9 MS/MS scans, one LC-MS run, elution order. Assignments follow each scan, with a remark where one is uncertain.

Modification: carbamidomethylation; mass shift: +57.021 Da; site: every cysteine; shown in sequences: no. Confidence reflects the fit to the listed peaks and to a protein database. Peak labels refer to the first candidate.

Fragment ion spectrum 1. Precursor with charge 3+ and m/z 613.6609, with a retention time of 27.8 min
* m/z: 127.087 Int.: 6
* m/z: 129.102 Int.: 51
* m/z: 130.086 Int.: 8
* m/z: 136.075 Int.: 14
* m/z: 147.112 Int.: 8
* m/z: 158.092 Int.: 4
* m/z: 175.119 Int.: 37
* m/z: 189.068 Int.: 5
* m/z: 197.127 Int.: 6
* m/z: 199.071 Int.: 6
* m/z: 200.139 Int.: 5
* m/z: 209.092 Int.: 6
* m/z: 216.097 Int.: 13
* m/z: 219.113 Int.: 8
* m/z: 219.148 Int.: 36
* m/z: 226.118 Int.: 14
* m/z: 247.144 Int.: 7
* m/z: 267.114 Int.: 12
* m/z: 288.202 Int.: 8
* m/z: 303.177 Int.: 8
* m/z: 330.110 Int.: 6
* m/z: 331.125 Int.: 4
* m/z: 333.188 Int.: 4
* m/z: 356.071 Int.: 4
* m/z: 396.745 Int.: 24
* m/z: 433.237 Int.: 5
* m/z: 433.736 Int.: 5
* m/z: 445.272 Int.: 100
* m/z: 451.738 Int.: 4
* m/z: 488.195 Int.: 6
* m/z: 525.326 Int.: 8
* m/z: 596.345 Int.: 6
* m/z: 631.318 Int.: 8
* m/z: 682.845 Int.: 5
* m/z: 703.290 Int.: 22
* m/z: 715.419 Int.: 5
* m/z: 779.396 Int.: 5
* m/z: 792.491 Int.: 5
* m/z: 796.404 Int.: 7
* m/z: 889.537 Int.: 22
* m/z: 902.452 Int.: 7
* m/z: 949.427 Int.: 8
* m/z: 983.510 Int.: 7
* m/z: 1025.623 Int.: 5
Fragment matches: 175.12 y1+ +R, 525.33 y4+ +PPR, 792.49 y7+ +PVA, 396.75 y7++, 889.54 y8+ +P, 445.27 y8++, 247.14 b2+ +FV, 949.43 b8+, 158.09 y1-NH3+, 219.15 a2+, 197.13 internal-PV, 216.10 internal-SQ, 331.13 internal-SQD, 488.20 internal-DKED
Candidate: FVSQDKEDPPVAPPRR via the M+1 peak
Certainty: more likely than not, 75%
Alternatives: none in contention

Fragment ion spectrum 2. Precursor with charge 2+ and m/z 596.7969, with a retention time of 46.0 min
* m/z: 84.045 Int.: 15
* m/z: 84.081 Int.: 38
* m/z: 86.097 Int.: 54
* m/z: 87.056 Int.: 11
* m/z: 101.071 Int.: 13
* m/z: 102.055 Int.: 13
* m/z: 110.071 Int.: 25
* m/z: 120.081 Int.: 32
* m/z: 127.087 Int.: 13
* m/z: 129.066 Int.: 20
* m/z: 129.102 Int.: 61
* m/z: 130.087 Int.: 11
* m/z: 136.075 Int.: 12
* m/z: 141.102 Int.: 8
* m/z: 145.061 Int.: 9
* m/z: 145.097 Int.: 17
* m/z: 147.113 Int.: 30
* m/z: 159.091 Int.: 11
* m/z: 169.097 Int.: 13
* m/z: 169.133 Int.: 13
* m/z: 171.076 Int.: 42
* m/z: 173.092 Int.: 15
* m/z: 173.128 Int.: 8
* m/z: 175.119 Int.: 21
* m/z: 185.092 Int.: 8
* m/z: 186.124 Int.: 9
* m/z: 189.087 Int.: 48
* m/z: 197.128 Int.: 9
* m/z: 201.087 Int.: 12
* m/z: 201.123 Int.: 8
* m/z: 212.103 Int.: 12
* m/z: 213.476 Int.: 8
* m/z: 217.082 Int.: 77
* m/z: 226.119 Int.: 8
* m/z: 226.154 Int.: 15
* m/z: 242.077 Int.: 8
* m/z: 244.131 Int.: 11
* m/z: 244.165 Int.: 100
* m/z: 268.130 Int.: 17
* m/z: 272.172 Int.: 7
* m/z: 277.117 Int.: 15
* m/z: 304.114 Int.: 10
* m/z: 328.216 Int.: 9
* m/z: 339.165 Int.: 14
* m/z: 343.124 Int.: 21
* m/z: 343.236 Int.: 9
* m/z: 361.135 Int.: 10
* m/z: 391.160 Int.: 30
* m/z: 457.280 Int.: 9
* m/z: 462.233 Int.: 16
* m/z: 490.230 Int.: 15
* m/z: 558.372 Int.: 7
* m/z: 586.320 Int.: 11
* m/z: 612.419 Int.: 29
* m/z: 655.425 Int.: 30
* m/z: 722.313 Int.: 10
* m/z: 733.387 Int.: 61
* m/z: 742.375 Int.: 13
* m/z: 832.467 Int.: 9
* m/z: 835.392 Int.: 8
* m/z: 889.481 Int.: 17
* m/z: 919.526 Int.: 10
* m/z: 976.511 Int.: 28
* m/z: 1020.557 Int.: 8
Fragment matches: 147.11 y1+ +K, 733.39 y6+, 976.51 y8+ +KD, 217.08 b2+ +TD, 129.10 y1-H2O+, 130.09 y1-NH3+, 189.09 a2+, 84.05 E-H2O immonium, 84.08 K-NH3 immonium, 87.06 N immonium, 102.06 E immonium
Candidate: TDKDANK[Carbamyl]TEK
Certainty: less likely, 25%
Alternatives: ESMSNVTTVPK, less likely, 20%

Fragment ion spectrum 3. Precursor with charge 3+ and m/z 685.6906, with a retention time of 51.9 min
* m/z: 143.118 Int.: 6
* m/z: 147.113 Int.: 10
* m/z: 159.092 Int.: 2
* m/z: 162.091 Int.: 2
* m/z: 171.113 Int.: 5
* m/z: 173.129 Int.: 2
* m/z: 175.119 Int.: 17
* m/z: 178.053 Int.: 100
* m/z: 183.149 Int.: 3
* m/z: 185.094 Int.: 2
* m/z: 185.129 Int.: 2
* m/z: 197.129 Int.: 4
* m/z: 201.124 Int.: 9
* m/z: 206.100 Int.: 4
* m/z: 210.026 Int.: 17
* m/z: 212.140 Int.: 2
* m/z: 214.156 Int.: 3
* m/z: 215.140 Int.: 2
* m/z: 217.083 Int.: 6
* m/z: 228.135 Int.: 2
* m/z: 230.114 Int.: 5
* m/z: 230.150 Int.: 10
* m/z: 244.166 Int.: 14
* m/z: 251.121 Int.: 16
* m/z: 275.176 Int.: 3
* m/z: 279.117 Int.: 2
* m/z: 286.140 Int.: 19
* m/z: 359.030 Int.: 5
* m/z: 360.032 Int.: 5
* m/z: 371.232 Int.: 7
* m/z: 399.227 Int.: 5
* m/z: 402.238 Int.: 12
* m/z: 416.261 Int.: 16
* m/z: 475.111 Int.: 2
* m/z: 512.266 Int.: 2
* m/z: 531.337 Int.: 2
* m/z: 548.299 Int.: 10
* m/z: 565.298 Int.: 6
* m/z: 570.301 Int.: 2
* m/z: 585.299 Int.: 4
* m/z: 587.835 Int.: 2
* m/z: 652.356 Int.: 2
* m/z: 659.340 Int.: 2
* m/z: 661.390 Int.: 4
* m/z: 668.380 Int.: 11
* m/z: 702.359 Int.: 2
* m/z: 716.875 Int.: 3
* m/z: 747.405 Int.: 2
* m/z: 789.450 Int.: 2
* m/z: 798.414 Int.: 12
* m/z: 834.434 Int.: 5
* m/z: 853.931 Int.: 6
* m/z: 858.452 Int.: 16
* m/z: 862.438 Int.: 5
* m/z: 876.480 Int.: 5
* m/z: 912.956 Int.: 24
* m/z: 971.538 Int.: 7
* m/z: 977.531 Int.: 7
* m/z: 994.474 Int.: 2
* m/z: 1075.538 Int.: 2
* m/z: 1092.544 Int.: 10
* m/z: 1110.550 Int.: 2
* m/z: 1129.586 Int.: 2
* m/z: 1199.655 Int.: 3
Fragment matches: 175.12 y1+ +R, 531.34 y4+ +SLR, 587.84 y10++, 652.36 y11++ +E, 716.88 y12++ +E, 798.41 y13++ +Y, 912.96 y15++ +TQ, 230.15 b2+ +TK, 862.44 b15++, 853.93 y14-NH3++, 212.14 b2-H2O+
Candidate: TKTQYEELQSTVDSLRR via the M+1 peak
Certainty: almost certain, 99%
Alternatives: none in contention

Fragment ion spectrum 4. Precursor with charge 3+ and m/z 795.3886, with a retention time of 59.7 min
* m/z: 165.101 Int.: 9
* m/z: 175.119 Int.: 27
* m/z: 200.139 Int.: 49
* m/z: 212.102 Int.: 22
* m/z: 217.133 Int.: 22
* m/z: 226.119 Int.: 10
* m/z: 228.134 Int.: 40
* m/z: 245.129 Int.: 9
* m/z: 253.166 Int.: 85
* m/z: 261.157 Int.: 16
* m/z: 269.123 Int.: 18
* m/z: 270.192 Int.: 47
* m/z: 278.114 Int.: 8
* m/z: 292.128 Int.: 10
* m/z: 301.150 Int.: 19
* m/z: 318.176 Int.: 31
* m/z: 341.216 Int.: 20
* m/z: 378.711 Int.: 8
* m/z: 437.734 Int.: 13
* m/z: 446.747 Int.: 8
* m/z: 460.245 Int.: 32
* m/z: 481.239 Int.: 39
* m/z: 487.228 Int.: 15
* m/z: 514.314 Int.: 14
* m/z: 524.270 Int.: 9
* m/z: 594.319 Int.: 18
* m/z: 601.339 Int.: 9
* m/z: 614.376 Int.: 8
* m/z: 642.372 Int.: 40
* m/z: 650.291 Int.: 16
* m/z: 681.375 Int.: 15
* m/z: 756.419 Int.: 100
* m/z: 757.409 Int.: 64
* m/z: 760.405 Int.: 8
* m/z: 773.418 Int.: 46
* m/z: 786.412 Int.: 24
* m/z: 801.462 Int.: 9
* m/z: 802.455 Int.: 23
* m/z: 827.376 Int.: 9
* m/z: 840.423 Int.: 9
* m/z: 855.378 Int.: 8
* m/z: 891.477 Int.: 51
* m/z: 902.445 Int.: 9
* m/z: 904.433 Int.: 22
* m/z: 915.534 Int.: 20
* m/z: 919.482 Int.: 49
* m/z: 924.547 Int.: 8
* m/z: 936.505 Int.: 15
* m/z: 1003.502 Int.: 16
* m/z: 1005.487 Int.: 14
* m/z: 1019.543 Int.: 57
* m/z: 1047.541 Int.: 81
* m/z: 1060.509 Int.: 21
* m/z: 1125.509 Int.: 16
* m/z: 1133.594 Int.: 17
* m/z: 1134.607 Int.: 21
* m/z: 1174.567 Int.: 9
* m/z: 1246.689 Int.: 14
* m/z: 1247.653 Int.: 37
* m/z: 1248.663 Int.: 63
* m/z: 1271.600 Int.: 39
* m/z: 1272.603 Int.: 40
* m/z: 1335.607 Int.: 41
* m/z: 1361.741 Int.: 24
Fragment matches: 261.16 y2+ +NK, 318.18 y3+ +G, 481.24 y4+ +Y, 594.32 y5+ +L, 904.43 y7+ +M[Oxidation]Y, 1335.61 y11+, 270.19 b2+ +LR, 514.31 b4+ +PF, 642.37 b5+ +Q, 756.42 b6+ +N, 378.71 b6++, 919.48 b7+ +Y, 460.25 b7++, 1047.54 b8+ +Q, 524.27 b8++, 301.15 y3-NH3+, 840.42 y7-CH4SO+, 1060.51 y9-CH4SO+, 1271.60 y11-CH4SO+, 253.17 b2-NH3+, 175.12 b3-H2O++, 902.45 b7-NH3+, 614.38 a5+, 891.48 a7+, 1019.54 a8+, 212.10 internal-PN, 217.13 internal-PF-CO, 226.12 internal-QP, 245.13 internal-PF, 269.12 internal-PNG, 278.11 internal-NY, 292.13 internal-YQ, 487.23 internal-PFQN, 650.29 internal-PFQNY, 1272.60 y11-CH4SO+ iso1
Candidate: LRPFQNYQPNGYM[Oxidation]YLYGNK via the M+2 peak
Certainty: almost certain, 98%
Alternatives: none in contention

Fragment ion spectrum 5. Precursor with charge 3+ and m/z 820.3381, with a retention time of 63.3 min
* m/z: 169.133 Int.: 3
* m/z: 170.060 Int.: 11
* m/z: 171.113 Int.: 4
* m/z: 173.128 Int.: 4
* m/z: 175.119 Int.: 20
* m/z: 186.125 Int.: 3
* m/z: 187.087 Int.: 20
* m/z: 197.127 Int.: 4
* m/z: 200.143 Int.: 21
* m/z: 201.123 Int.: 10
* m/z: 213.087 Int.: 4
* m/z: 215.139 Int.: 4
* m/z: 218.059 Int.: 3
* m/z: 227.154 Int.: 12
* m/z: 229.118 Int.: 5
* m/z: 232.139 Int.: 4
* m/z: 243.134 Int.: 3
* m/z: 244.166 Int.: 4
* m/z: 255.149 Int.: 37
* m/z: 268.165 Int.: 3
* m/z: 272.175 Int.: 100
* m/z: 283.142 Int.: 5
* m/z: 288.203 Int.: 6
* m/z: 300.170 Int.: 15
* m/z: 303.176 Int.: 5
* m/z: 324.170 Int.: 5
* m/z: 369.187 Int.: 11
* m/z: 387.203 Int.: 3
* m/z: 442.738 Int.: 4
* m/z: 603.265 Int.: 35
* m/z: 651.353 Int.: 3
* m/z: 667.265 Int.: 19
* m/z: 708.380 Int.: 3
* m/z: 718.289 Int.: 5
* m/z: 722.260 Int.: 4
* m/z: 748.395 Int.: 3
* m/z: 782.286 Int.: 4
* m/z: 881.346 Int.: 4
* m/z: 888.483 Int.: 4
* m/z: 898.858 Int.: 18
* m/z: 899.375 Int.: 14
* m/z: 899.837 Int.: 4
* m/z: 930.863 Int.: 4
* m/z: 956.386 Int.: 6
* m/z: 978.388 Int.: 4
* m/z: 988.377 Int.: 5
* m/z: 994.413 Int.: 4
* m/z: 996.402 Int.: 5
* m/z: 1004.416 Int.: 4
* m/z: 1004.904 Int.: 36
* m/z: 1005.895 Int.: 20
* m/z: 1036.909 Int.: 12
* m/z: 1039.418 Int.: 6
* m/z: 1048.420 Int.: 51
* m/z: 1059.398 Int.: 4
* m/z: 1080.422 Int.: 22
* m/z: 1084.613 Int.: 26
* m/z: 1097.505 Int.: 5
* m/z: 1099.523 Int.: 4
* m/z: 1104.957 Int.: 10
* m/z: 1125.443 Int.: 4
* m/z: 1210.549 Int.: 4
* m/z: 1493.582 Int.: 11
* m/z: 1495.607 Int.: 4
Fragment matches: 175.12 y1+ +R, 232.14 y2+ +G, 303.18 y3+ +A, 667.27 y6+ +GCM[Oxidation], 782.29 y7+ +D, 1059.40 y9+ +NY, 930.86 y16++, 988.38 y17++ +D, 1036.91 y18++ +P, 1080.42 y19++ +S, 300.17 b2+ +WI, 387.20 b3+ +S, 603.27 y6-CH4SO+, 718.29 y7-CH4SO+, 1004.90 y18-CH4SO++, 1048.42 y19-CH4SO++, 369.19 b3-H2O+, 996.40 b17-H2O++, 272.18 a2+
Candidate: WISPDEAAEHLENYDGCM[Oxidation]AGR plus a sodium ion in place of a proton (+21.982 Da), site not determined
Certainty: highly likely, 90%
Alternatives: none in contention

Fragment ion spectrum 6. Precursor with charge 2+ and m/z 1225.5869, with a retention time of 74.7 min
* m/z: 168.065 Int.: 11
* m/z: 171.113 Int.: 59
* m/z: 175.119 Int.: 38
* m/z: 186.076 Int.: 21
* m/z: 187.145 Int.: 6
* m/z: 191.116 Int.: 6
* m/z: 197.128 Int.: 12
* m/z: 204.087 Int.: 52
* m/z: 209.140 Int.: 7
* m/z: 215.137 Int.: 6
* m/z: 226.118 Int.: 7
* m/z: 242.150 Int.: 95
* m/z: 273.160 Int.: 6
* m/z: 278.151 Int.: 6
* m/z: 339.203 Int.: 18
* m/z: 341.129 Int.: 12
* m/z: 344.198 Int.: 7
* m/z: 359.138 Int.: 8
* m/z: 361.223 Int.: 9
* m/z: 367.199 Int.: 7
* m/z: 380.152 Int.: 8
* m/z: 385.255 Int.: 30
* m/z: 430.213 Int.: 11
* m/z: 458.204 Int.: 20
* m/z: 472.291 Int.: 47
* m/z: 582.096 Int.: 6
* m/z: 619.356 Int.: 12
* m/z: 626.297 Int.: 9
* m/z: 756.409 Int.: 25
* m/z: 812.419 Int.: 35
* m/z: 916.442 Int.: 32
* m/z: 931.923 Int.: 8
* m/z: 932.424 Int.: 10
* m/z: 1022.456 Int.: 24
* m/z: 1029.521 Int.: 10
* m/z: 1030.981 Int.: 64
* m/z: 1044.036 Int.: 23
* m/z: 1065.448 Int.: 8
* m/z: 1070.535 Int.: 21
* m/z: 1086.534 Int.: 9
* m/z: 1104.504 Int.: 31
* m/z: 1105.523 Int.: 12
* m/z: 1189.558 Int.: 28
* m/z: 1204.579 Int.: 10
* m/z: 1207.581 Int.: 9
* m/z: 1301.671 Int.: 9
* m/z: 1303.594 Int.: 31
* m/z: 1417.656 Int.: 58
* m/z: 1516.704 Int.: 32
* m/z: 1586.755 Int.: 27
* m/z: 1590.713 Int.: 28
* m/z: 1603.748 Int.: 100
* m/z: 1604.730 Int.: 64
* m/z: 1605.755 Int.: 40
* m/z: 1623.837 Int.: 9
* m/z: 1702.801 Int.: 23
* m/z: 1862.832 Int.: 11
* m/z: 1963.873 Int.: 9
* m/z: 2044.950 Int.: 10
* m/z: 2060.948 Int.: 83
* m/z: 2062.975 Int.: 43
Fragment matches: 175.12 y1+ +R, 385.26 y3+ +PL, 472.29 y4+ +S, 619.36 y5+ +F, 756.41 y6+ +H, 916.44 y7+ +C, 1029.52 y8+ +I, 1189.56 y9+ +C, 1303.59 y10+ +N, 1417.66 y11+ +N, 1516.70 y12+ +V, 1603.75 y13+ +S, 1702.80 y14+ +V, 1862.83 y15+ +C, 931.92 y15++, 1963.87 y16+ +T, 2060.95 y17+ +P, 1030.98 y17++, 1104.50 y18++ +F, 171.11 b2+ +GI, 242.15 b3+ +A, 1022.46 y17-NH3++, 341.13 internal-PTC-H2O, 359.14 internal-PTC, 458.20 internal-PTCV, 932.42 y15++ iso1
Candidate: GIAFPTCVSVNNCICHFSPLR via the M+1 peak
Certainty: almost certain, 99%
Alternatives: none in contention

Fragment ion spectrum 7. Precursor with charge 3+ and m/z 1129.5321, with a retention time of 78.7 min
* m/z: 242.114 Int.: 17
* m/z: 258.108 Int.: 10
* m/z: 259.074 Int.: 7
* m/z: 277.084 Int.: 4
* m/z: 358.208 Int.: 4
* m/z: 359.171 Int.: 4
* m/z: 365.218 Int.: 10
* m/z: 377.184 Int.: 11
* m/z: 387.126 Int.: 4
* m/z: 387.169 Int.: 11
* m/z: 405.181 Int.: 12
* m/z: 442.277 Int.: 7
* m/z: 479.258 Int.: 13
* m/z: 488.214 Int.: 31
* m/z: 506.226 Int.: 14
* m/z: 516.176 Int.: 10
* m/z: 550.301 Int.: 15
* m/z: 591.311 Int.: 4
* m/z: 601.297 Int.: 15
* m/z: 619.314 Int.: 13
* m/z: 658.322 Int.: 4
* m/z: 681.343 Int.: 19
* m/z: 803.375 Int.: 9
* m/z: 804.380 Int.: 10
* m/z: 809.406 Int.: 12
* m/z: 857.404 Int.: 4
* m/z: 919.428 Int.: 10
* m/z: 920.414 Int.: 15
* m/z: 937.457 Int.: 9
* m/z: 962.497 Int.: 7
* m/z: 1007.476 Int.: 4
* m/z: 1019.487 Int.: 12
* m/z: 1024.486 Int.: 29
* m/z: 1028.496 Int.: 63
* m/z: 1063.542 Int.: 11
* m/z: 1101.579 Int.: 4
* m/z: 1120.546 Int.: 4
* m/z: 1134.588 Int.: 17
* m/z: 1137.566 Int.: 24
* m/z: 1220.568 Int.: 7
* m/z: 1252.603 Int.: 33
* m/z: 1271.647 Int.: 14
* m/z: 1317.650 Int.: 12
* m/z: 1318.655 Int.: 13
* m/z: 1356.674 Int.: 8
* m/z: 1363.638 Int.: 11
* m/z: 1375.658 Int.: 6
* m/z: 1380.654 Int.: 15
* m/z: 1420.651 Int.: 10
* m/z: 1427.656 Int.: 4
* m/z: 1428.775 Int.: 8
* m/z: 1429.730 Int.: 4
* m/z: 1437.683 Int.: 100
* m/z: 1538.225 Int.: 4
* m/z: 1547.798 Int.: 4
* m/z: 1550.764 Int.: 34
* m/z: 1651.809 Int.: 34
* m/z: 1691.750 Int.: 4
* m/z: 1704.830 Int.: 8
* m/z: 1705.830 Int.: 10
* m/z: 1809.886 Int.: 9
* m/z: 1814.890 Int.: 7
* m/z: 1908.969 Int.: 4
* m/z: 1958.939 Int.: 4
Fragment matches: 442.28 y4+, 962.50 y9+, 1063.54 y10+ +T, 1134.59 y11+ +A, 1271.65 y12+ +H, 1547.80 y14+ +YL, 1809.89 y16+ +FD, 1908.97 y17+ +V, 277.08 b2+ +EM[Oxidation], 259.07 b2-H2O+, 516.18 b4-H2O+
Candidate: EM[Oxidation]QEVDMNQQEVVFDYLHATAYQGTPLGR via the M+1 peak
Certainty: more likely than not, 80%
Alternatives: EM[Oxidation]QEVDMN[Deamidated]QQEVVFDYLHATAYQGTPLGR, less likely, 5%

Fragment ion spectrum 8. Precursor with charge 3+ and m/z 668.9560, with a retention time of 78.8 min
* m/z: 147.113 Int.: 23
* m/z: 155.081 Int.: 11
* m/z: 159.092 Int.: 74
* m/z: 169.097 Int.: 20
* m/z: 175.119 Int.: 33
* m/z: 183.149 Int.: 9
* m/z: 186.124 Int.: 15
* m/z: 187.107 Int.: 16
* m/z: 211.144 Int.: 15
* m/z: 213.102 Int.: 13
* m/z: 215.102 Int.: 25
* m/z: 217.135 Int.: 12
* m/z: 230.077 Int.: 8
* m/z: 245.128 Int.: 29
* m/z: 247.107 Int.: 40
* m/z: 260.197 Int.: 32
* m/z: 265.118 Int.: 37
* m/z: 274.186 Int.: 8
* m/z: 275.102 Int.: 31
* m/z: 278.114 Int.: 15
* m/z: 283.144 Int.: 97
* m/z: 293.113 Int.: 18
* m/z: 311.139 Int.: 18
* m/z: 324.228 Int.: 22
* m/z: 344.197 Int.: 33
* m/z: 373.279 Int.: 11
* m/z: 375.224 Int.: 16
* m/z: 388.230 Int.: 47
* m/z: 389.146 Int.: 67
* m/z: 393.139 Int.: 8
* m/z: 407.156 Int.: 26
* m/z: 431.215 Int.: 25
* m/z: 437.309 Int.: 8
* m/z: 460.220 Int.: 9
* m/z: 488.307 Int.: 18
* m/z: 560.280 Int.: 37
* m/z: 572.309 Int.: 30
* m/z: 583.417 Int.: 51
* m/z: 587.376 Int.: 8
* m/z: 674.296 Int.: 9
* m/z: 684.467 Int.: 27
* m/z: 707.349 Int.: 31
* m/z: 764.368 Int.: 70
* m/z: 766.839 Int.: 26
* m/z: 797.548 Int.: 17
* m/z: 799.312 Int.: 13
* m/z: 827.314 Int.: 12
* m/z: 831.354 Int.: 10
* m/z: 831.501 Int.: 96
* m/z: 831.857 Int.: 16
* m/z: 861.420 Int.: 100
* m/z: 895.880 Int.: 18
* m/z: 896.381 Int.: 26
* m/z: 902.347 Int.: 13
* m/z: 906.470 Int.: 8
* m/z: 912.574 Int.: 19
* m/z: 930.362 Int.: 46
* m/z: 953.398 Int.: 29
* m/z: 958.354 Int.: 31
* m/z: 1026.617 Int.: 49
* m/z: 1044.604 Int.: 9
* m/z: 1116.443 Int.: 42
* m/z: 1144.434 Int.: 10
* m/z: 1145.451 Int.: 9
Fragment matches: none made
Candidate: not identified

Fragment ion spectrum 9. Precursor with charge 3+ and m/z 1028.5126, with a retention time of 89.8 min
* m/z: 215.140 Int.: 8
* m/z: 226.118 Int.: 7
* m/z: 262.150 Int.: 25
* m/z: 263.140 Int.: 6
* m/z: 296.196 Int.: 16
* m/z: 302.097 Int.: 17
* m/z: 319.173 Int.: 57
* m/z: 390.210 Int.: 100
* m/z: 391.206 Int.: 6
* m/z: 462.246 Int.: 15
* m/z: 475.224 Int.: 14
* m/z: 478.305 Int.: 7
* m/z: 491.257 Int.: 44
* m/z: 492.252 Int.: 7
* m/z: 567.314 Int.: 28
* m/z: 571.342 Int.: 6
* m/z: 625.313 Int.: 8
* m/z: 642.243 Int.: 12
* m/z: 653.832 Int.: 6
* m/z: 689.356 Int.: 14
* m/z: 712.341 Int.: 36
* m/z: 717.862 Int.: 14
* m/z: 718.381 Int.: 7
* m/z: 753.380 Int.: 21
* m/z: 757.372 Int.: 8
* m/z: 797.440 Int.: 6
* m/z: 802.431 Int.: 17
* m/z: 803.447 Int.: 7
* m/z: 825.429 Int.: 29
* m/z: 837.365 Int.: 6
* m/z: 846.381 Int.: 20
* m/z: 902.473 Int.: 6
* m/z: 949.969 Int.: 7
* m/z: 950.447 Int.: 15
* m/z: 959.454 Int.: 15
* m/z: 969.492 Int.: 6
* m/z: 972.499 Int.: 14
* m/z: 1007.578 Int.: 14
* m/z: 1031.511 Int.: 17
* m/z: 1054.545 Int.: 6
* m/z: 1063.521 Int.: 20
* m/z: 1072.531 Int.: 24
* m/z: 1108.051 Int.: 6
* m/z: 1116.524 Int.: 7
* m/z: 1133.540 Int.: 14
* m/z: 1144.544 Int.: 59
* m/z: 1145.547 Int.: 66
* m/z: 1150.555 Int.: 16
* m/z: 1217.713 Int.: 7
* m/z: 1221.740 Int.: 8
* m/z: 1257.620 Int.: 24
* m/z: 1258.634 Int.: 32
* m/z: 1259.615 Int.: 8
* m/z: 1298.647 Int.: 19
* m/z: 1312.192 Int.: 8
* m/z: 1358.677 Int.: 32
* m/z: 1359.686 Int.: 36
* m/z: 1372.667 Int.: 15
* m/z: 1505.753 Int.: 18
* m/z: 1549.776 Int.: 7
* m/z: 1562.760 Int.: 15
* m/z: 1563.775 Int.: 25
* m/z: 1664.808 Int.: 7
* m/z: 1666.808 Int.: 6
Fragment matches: 462.25 y4+, 625.31 y5+ +Y, 712.34 y6+ +S, 825.43 y7+ +I, 972.50 y8+ +F, 1144.54 y10+ +DG, 1257.62 y11+ +I, 1358.68 y12+ +T, 1505.75 y13+ +F, 753.38 y13++, 1562.76 y14+ +G, 837.37 b7+, 950.45 b8+ +I, 1063.52 b9+ +L, 1150.56 b10+ +S, 1359.69 y25-NH3++, 1133.54 b10-NH3+, 1145.55 y10+ iso1, 1258.63 y11+ iso1, 1563.78 y14+ iso1
Candidate: ESEAYKEILSPTGLGFTIDGFISYMGVR via the M+3 peak
Certainty: almost certain, 99%
Alternatives: none in contention

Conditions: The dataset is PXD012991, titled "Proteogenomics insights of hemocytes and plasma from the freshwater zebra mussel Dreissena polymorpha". The sample was sourced from Dreissena polymorpha. Cleaved with trypsin. The mass spectrometer used for acquisition was Q Exactive.